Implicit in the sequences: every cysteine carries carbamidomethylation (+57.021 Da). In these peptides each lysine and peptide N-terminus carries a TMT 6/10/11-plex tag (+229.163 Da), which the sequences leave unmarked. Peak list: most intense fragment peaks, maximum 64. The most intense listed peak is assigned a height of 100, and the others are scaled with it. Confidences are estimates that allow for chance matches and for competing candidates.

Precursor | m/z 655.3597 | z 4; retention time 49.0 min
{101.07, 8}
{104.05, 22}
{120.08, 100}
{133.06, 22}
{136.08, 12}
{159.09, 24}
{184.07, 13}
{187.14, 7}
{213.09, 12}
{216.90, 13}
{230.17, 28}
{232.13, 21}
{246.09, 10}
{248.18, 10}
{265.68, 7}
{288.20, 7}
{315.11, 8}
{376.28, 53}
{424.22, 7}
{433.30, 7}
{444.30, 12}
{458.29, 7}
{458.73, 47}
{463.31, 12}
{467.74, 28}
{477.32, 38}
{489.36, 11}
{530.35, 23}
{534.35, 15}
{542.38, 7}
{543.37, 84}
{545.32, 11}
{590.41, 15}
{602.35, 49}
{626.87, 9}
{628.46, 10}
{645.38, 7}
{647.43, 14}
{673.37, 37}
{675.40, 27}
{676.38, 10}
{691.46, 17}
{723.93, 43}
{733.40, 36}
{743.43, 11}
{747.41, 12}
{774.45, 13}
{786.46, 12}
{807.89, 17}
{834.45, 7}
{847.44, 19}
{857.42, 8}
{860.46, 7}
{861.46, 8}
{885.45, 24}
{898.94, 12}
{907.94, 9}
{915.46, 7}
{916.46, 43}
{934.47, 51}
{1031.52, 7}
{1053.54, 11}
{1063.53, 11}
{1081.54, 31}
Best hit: EVSQPDWTPPPEVTLTLTK + a sodium ion in place of a proton (+21.982 Da) (site open)
Estimated confidence: strong
Taxon: Rattus norvegicus; Neutral mass: 2617.410 Da
Peak annotations: immonium Q 101.07, immonium W 159.09, whole tag 230.17, y1 376.28, y2 477.32, y3 590.41, y9++ 626.87, a4 645.38, b4 673.37, y10++ 675.40, y4 691.46, y11++ 723.93, y12++ 774.45, b6 885.45

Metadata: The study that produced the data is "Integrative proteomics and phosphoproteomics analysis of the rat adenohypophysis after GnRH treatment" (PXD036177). Derived from Rattus norvegicus. Experimental condition: material: adenohypophysis; multiplexed conditions: negative control and GnRH (gonadorelin) treated. Digestion enzyme: trypsin. How were the spectra acquired? On Q Exactive HF, using HCD.